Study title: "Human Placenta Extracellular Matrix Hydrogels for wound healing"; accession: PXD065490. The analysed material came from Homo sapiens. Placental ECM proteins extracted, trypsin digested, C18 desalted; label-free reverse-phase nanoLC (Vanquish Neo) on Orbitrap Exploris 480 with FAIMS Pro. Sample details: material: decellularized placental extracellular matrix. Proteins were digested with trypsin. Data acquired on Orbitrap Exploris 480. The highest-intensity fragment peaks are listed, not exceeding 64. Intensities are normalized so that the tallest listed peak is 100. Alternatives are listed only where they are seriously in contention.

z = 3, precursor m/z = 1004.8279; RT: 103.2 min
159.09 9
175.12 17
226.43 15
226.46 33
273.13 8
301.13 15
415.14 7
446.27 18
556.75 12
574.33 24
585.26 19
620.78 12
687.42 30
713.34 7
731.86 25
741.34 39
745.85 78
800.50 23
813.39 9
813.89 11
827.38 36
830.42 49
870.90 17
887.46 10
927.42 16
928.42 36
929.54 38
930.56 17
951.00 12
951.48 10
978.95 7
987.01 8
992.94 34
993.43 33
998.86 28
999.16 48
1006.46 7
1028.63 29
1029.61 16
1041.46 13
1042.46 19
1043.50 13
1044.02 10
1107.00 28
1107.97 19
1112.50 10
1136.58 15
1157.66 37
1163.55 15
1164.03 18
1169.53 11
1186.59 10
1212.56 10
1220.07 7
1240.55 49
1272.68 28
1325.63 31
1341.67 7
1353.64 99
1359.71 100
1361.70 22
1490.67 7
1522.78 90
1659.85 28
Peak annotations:
ion	m/z
immonium W	159.09
y1	175.12
internal WN-CO	273.13
internal WN	301.13
b3	415.14
y4	446.27
b9 2+	556.75
y5	574.33
b10 2+	585.26
b11 2+	620.78
y6	687.42
a6	713.34
b6	741.34
b13 2+	745.85
y7	800.50
b14 2+	827.38
y14 2+	830.42
b15 2+	870.90
b7	927.42
b16 2+	928.42
y8	929.54
y17 2+	951.00
b17 2+	992.94
precursor-NH3 3+	999.16
y9	1028.63
b8	1041.46
b18 2+	1042.46
b19 2+	1107.00
b9	1112.50
y20 2+	1136.58
y10	1157.66
b20 2+	1163.55
b10	1169.53
a11	1212.56
b21 2+	1220.07
b11	1240.55
y11	1272.68
b12	1353.64
y12	1359.71
b13	1490.67
y13	1522.78
y14	1659.85
Proposed sequence: C(pyrocam)DRNLVWNAGALHYSDEVEIIQGLTR
Reliability: likely
Observed mass: 3011.462 Da